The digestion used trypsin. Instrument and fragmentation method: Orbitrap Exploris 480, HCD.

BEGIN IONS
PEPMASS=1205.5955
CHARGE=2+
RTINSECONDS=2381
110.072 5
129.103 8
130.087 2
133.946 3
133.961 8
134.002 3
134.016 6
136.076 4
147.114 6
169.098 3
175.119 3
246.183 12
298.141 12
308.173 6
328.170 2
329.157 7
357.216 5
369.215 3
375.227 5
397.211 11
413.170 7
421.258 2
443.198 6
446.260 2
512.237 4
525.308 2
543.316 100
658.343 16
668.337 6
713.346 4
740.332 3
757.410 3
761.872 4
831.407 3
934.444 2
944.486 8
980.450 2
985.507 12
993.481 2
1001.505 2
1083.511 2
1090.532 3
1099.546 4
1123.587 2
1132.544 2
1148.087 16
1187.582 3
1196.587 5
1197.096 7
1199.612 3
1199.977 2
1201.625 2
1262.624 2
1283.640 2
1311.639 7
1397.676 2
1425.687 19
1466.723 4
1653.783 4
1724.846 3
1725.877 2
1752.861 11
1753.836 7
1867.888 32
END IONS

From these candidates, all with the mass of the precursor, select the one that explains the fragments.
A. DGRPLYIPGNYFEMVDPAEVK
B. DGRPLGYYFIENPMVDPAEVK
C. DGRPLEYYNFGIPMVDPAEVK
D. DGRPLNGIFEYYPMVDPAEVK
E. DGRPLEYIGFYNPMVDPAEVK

E

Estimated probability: 99%
Fragment annotation: {"y_1": 147.114, "y_2": 246.183, "y_3": 375.227, "y_4": 446.260, "y_5": 543.316, "y_6": 658.343, "y_7": 757.410, "y_9": 985.507, "y_10": 1099.546, "y_11": 1262.624, "y_13": 1466.723, "y_20²⁺": 1148.087, "b_3": 329.157, "b_6": 668.337, "b_7": 831.407, "b_8": 944.486, "b_9": 1001.505, "b_11": 1311.639, "b_12": 1425.687, "b_12²⁺": 713.346, "b_13²⁺": 761.872, "b_14": 1653.783, "b_15": 1752.861, "b_16": 1867.888, "b_16²⁺": 934.444, "b_20²⁺": 1132.544, "y_1-H2O": 129.103, "y_1-NH3": 130.087, "y_3-H2O": 357.216, "y_5-H2O": 525.308, "y_15-H2O": 1724.846, "a_11": 1283.640, "precursor-H2O²⁺": 1196.587, "precursor-NH3²⁺": 1197.096, "internal PA": 169.098, "internal PAE": 298.141, "internal PMV": 328.170, "internal PAEV": 397.211, "internal DPAE": 413.170, "internal PMVD": 443.198, "Imm-Y": 136.076}